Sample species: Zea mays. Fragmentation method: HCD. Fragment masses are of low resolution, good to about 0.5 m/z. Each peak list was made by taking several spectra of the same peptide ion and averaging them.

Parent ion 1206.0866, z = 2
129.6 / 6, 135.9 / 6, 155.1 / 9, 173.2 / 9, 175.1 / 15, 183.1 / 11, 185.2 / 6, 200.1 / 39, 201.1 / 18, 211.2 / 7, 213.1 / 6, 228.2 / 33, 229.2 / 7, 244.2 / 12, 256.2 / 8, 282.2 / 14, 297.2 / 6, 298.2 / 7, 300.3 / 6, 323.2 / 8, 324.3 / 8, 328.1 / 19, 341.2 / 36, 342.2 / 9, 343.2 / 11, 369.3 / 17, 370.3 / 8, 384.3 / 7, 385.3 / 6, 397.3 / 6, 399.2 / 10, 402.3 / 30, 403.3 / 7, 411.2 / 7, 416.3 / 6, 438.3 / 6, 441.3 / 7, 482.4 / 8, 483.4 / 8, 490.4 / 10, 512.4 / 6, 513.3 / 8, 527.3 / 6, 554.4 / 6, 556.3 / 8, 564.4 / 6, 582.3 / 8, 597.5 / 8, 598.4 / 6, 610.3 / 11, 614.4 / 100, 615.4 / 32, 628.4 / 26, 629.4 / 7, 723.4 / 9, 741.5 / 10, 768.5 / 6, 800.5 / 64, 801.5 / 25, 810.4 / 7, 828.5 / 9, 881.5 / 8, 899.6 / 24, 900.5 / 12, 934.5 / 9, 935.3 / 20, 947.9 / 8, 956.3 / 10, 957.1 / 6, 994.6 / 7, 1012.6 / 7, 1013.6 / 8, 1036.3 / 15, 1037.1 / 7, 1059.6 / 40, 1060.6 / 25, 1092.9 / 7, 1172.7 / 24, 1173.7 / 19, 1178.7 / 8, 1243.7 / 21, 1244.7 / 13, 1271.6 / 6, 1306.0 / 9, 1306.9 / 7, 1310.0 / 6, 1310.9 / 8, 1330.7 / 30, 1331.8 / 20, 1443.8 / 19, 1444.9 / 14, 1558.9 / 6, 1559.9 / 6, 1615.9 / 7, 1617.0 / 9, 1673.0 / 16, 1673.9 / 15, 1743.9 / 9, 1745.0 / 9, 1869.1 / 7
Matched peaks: 175.1 (y1 +R), 402.3 (y3 +QV), 614.4 (y5 +PD), 800.5 (y6 +W), 899.6 (y7 +V), 1059.6 (y8 +C[Carbamidomethyl]), 1172.7 (y9 +L), 1243.7 (y10 +A), 1330.7 (y11 +S), 1443.8 (y12 +L), 1558.9 (y13 +D), 1615.9 (y14 +G), 1673.0 (y15 +G), 1743.9 (y16 +A), 1036.3 (y19++ +PDD), 228.2 (b2 +NL), 341.2 (b3 +L), 438.3 (b4 +P), 256.2 (y2-H2O), 384.3 (y3-H2O), 597.5 (y5-NH3), 881.5 (y7-H2O), 211.2 (b2-NH3), 323.2 (b3-H2O), 324.3 (b3-NH3), 200.1 (a2), 768.5 (a8), 403.3 (y3 iso1), 615.4 (y5 iso1), 801.5 (y6 iso1), 900.5 (y7 iso1), 1060.6 (y8 iso1), 1173.7 (y9 iso1), 1244.7 (y10 iso1), 1331.8 (y11 iso1), 1444.9 (y12 iso1), 1559.9 (y13 iso1), 1673.9 (y15 iso1), 1745.0 (y16 iso1)
First choice: NLLPDDAGGDLSALC[Carbamidomethyl]VWPDQVR - confident, 99%
Formula: C104H163N29O35S
Monoisotopic mass: 2410.1587 Da